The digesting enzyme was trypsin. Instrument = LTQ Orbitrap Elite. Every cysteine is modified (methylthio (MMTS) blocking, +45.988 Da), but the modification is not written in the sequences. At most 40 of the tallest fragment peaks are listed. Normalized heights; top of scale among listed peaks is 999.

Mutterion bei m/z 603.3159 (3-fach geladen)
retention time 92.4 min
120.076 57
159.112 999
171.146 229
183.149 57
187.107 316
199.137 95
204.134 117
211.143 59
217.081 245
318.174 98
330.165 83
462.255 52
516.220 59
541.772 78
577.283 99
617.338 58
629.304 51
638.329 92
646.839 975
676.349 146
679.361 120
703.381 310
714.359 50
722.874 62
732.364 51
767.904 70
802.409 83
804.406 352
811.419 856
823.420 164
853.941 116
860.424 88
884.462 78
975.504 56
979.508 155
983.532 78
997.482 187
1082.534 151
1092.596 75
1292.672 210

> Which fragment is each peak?
| m/z | ion |
|---|---|
| 462.26 | y4 |
| 577.28 | y5 |
| 676.35 | y6 |
| 823.42 | y7 |
| 979.51 | y9 |
| 1092.60 | y10 |
| 679.36 | y12(2+) |
| 722.87 | y13(2+) |
| 804.41 | y14(2+) |
| 330.17 | y6-NH3(2+) |
| 714.36 | y13-NH3(2+) |
| 811.42 | b7-H2O |
| 516.22 | internal YSHQ |

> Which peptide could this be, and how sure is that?
VTYSHQIGVFVDSIDK 90%

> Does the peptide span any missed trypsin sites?
No, none.